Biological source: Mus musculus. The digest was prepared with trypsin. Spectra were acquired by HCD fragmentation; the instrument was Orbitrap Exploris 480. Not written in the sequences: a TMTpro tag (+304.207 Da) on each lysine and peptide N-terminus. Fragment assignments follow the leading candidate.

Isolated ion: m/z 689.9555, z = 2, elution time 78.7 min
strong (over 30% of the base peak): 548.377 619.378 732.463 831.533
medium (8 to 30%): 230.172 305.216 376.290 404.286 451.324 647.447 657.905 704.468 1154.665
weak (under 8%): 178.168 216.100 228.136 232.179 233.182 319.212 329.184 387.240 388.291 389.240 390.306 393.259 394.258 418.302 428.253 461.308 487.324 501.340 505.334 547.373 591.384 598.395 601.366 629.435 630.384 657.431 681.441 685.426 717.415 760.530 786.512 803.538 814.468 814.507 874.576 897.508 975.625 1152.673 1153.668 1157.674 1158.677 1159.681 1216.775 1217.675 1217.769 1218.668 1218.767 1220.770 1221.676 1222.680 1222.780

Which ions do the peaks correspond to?
451.324 = y(1) +K, 548.377 = y(2) +P, 647.447 = y(3) +V, 760.530 = y(4) +I, 874.576 = y(5) +N, 975.625 = y(6) +T, 404.286 = b(1) +V, 505.334 = b(2) +T, 619.378 = b(3) +N, 732.463 = b(4) +I, 831.533 = b(5) +V, 629.435 = y(3)-H2O, 487.324 = b(2)-H2O, 601.366 = b(3)-H2O, 814.507 = b(5)-NH3, 376.290 = a(1), 591.384 = a(3), 704.468 = a(4), 803.538 = a(5), 681.441 = p-NH3++, 216.100 = int TN, 228.136 = int NI, 329.184 = int TNI, 428.253 = int TNIV, 305.216 = intact tag

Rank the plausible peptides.
VTNIVPK (confident)